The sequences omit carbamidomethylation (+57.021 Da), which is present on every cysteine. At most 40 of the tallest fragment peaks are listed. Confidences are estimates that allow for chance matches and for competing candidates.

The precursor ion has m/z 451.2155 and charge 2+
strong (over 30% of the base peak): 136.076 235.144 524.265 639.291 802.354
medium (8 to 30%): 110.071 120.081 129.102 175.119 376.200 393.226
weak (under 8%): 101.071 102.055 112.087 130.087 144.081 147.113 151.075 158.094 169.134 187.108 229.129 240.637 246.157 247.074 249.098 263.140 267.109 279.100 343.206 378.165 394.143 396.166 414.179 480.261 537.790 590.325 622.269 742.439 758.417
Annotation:
Imm-Y 136.076
y5 639.291
y6 802.354
y4 524.265
a2 235.144
y1 175.119
Imm-F 120.081
y3 393.226
y3-NH3 376.200
y2-NH3 229.129
int YD 279.100
int DM 247.074
b3 378.165
int DMF 394.143
y2 246.157
b2 263.140
y5-NH3 622.269
Imm-R-NH3 112.087
y1-NH3 158.094
Hits:
1) VYDMFAR - high, 99%
Calculated monoisotopic mass: 900.4164 Da
Share of listed intensity explained: 80%
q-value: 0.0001
Source protein: Peroxisomal catalase A (CTA1, P15202)
Species: Saccharomyces cerevisiae
Order not shown by the fragments: none

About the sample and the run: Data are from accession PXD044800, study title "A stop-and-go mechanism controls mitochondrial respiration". The sample was taken from Saccharomyces cerevisiae. The study asks how assembly of respiratory complex IV and ATP synthase (complex V) is coordinated in yeast mitochondria, identifying the protein Mra1 as a brake on complex IV assembly. Mitochondria from wild-type and knockout yeast were analysed by complexome profiling (blue-native gel slices) and by differential label-free proteomics of triplicate mitochondrial preparations. Sample details: material: mitochondria. The protein sample was treated with trypsin for digestion. The spectra were recorded on Orbitrap Exploris 480.